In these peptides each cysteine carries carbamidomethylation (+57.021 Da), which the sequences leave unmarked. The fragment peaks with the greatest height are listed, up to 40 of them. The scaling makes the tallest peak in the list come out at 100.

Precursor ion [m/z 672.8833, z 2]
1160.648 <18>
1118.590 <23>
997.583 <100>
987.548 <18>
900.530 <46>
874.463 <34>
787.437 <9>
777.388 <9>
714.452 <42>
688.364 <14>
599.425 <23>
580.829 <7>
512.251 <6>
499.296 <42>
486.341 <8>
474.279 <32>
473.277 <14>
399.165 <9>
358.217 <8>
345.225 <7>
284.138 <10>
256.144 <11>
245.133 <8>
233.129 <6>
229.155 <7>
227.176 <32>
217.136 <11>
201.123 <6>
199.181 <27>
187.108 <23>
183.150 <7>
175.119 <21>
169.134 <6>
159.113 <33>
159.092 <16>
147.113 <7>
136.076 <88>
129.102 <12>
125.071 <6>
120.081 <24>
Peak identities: 175.119 is y1, 345.225 is y3, 688.364 is y6, 787.437 is y7, 874.463 is y8, 987.548 is y9, 1118.590 is y10, 227.176 is b2, 358.217 is b3, 199.181 is a2
Match: ILMLSVVEDAVR, firm, 99%
Theoretical neutral mass: 1343.7483 Da
Share of listed intensity explained: 23%
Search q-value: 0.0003
Residues the ladder does not order: V7-D9, A10-V11

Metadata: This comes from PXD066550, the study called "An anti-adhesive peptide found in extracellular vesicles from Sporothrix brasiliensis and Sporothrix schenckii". Organism: Sporothrix sp. Digested with trypsin. Acquisition: HCD on Orbitrap Exploris 480.